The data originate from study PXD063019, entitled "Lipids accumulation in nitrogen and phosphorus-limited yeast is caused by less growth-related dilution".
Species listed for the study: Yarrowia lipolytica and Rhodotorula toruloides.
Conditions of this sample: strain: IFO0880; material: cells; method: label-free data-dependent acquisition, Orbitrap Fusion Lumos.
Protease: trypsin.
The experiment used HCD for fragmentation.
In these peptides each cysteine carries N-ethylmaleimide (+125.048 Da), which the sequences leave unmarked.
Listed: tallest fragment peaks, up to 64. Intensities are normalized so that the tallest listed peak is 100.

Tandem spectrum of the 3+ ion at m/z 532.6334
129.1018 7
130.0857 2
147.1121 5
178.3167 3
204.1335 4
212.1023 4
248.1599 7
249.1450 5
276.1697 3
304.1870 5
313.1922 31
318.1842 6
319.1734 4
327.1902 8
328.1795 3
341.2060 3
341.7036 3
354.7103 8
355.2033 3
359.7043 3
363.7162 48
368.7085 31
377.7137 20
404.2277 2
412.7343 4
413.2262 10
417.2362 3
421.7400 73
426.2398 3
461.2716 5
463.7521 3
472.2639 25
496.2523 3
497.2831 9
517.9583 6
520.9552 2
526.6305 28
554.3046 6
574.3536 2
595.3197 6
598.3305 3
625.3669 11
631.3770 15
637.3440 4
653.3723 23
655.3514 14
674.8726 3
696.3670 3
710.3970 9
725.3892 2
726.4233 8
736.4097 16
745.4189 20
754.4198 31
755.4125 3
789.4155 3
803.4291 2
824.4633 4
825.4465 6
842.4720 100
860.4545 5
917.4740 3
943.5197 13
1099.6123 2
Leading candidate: RKPDGVTPNGLNVTK (confident, 99%)
Mass error: -0.5 ppm
Explained intensity: 73%
Cleavages seen: 10 of 14
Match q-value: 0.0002
Peak assignments:
129.1018 7 y1-H2O
130.0857 2 y1-NH3
147.1121 5 y1
178.3167 3 none
204.1335 4 none
212.1023 4 internal-PN
248.1599 7 y2
249.1450 5 b4^2
276.1697 3 none
304.1870 5 none
313.1922 31 none
318.1842 6 b6-H2O^2
319.1734 4 none
327.1902 8 b6^2
328.1795 3 none
341.2060 3 none
341.7036 3 none
354.7103 8 none
355.2033 3 none
359.7043 3 none
363.7162 48 none
368.7085 31 b7-H2O^2
377.7137 20 b7^2
404.2277 2 none
412.7343 4 y8-H2O^2
413.2262 10 y8-NH3^2
417.2362 3 b8-H2O^2
421.7400 73 y8^2
426.2398 3 b8^2
461.2716 5 y4
463.7521 3 y9-NH3^2
472.2639 25 y9^2
496.2523 3 internal-PNGLN
497.2831 9 b4
517.9583 6 none
520.9552 2 none
526.6305 28 precursor-H2O^3
554.3046 6 b5
574.3536 2 y5
595.3197 6 internal-PNGLNV
598.3305 3 none
625.3669 11 none
631.3770 15 y6
637.3440 4 none
653.3723 23 b6
655.3514 14 none
674.8726 3 b13^2
696.3670 3 none
710.3970 9 none
725.3892 2 b14^2
726.4233 8 a7
736.4097 16 b7-H2O
745.4189 20 y7
754.4198 31 b7
755.4125 3 none
789.4155 3 none
803.4291 2 none
824.4633 4 y8-H2O
825.4465 6 y8-NH3
842.4720 100 y8
860.4545 5 none
917.4740 3 none
943.5197 13 y9
1099.6123 2 y11